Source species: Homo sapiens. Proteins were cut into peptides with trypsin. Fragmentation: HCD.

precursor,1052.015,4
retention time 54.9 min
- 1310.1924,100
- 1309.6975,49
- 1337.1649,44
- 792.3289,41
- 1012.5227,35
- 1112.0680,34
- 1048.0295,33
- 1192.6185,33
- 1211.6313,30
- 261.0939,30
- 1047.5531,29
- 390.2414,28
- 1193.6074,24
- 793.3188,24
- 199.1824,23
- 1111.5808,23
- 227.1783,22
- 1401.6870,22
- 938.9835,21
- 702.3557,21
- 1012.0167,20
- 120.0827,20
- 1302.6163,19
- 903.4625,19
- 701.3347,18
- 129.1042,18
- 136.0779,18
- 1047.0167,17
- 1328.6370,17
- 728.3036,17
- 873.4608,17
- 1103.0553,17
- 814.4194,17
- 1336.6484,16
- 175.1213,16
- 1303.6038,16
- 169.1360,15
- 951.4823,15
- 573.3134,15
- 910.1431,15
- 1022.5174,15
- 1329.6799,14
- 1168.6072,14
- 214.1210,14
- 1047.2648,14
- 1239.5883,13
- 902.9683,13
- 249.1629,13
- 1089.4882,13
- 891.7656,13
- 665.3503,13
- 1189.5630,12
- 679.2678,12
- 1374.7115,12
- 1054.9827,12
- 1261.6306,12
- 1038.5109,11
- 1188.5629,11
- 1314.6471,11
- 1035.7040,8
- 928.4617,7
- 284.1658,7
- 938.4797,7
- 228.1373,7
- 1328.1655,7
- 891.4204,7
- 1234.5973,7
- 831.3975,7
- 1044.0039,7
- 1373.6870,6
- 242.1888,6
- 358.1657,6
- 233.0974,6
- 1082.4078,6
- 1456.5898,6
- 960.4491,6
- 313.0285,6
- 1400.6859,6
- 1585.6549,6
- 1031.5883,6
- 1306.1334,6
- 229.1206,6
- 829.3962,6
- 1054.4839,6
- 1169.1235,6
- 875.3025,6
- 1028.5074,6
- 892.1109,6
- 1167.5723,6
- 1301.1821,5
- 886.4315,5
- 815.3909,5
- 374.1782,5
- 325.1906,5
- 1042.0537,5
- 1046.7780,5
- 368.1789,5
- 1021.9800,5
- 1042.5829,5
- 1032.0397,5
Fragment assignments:
m/z 175.12: y1
m/z 701.33: y5
m/z 814.42: y6
m/z 951.48: y7
m/z 1022.52: y8
m/z 1192.62: y10
m/z 1329.68: y11
m/z 665.35: y11^2+
m/z 902.97: y16^2+
m/z 938.48: y17^2+
m/z 1012.02: y18^2+
m/z 1047.55: y19^2+
m/z 1111.58: y20^2+
m/z 1211.63: y22^2+
m/z 1309.70: y24^2+
m/z 873.46: y24^3+
m/z 1303.60: b11
m/z 1038.51: y19-H2O^2+
m/z 1103.06: y20-NH3^2+
m/z 1301.18: y24-NH3^2+
m/z 1239.59: b11-CH4SO
m/z 1048.03: b19-NH3^2+
m/z 214.12: internal VGG
m/z 284.17: internal PVS
m/z 325.19: internal VQP
m/z 358.17: internal EEV
m/z 120.08: immonium F
m/z 136.08: immonium Y
m/z 903.46: y16^2+ 13C
m/z 1012.52: y18^2+ 13C
m/z 1310.19: y24^2+ 13C
Possible sequences:
- [Acetyl]-M[Oxidation]ELKAEEEEVGGVQPVSIQAFASSSTLHGLAHIFSYER	probable
Mods: acetylation on the N-terminus and oxidation on M1
Chemical formula: C185H286N48O62S
Theoretical neutral mass: 4204.0423 Da
Share of listed intensity explained: 43%
Cleavages seen: 15 of 37
Protein's organism: Homo sapiens
Precursor neutral mass: 4204.031 Da
Stretches of unproven order: M1-G11, G12-Q14, P15-V16, S17-I18, S23-L27, G29-L30, F34-E37